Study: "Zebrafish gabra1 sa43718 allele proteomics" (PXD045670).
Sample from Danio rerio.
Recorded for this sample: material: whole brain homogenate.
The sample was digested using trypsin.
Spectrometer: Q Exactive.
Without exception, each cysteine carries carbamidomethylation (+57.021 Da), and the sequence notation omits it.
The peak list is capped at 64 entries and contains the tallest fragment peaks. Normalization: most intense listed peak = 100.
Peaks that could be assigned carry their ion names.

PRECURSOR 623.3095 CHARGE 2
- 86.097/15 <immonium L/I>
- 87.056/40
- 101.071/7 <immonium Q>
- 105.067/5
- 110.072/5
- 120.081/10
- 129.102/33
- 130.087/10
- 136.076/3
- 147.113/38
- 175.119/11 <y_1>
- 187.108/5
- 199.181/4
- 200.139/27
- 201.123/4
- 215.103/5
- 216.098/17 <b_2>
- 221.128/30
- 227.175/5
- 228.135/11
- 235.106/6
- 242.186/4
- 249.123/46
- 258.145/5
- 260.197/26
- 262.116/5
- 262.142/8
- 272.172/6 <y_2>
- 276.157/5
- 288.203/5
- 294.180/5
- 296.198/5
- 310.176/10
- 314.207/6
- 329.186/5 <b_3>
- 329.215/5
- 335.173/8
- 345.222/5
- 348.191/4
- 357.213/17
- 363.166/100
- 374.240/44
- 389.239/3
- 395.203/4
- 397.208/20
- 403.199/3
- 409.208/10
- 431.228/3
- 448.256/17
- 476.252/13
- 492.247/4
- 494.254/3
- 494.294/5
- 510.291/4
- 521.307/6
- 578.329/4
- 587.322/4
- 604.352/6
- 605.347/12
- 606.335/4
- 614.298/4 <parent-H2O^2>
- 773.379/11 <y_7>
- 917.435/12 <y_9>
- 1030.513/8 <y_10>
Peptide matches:
1. SQLGSPESTSPR	90%
Modifications: none
Elemental formula: C50H84N16O21
Precursor error: +3.8 ppm
Bonds covered: 5 of 11
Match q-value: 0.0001
Protein's organism: Danio rerio
Observed mass: 1244.604 Da
Order taken from the database: S1-Q2, G4-S5, P6-S10